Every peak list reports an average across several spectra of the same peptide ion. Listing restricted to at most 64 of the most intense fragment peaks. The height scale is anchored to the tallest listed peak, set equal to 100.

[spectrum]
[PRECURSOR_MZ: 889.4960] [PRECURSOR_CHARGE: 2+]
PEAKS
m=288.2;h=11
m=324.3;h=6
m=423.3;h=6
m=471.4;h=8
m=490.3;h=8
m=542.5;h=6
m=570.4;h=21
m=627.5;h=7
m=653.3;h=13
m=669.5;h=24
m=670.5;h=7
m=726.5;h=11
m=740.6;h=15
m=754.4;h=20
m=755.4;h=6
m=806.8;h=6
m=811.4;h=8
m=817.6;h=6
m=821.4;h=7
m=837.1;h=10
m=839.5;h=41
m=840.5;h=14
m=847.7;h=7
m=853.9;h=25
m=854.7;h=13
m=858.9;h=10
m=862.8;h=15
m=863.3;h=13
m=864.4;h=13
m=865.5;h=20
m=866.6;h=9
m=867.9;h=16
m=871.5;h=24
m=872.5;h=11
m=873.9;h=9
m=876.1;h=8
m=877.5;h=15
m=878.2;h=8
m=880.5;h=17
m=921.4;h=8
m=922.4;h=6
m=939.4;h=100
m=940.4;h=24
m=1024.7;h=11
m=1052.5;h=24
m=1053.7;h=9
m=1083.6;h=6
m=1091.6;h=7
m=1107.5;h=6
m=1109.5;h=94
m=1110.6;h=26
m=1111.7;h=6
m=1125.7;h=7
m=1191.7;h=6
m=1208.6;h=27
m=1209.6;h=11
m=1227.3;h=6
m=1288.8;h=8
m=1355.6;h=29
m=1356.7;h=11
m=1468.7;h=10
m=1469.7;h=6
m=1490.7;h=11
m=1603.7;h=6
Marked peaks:
mz,ion
288.2,y2 +LR
490.3,y4 +SD
653.3,y5 +Y
754.4,y6 +T
939.4,y8 +GQ
1052.5,y9 +I
1109.5,y10 +G
1208.6,y11 +V
1355.6,y12 +F
1468.7,y13 +I
423.3,b4
570.4,b5 +F
669.5,b6 +V
726.5,b7 +G
839.5,b8 +I
1024.7,b10 +GQ
1125.7,b11 +T
1288.8,b12 +Y
1490.7,b14 +SD
1603.7,b15 +L
864.4,y7-H2O
921.4,y8-H2O
1091.6,y10-H2O
1191.7,y11-NH3
821.4,b8-H2O
1107.5,b11-H2O
880.5,precursor-H2O 2+
670.5,b6 M+1
755.4,y6 M+1
840.5,b8 M+1
940.4,y8 M+1
1053.7,y9 M+1
1110.6,y10 M+1
1209.6,y11 M+1
1356.7,y12 M+1
1469.7,y13 M+1
Peptide call: VPIIFVGIGQTYSDLR - 99%
Formula: C83H132N20O23 | Bond coverage: 11 of 15 | Protein match: Signal recognition particle receptor subunit alpha homolog (srp101, O43032) | Protein's organism: Schizosaccharomyces pombe | Residues whose order the peaks leave open: V1-I3, G9-Q10, S13-D14

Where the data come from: Organism of origin: Schizosaccharomyces pombe. The technique used to fragment the peptides was CID. Fragment tolerance: 0.5 m/z.